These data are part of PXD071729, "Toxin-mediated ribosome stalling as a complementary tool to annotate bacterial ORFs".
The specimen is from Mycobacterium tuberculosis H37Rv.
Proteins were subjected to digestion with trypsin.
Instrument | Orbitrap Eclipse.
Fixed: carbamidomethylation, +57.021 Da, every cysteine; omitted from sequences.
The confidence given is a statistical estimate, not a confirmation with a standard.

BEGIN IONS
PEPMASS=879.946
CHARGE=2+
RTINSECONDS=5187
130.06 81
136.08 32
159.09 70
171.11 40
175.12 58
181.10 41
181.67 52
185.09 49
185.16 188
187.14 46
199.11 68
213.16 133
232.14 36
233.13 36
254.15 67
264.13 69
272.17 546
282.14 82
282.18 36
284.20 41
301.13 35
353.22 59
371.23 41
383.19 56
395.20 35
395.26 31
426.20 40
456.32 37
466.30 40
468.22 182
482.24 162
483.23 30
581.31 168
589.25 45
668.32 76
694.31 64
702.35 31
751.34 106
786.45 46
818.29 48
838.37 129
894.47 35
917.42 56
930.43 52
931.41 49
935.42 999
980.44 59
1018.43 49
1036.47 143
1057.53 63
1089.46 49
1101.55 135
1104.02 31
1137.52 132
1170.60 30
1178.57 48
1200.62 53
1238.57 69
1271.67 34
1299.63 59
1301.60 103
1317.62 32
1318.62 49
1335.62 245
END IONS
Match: YPQAELYDVVPPDPR
Confidence in the match: very likely, 90%
Calculated mass: 1757.8625 Da
Matched intensity: 21%
Backbone bonds with an ion: 8 of 14
Source protein: Biotin-dependent 3-methylcrotonyl-coenzyme A carboxylase beta1 subunit (accD1, I6YDK7)
Taxon: Mycobacterium tuberculosis
Residues whose order the peaks leave open: Y1-A4, P11-D13
Fragment ions: [(175.12, "y1+"), (272.17, "y2+"), (581.31, "y5+"), (894.47, "y8+"), (1057.53, "y9+"), (1170.60, "y10+"), (1299.63, "y11+"), (589.25, "b5+"), (702.35, "b6+"), (980.44, "b8+"), (1178.57, "b10+"), (233.13, "a2+"), (426.20, "PQAE internal"), (136.08, "immonium Y")]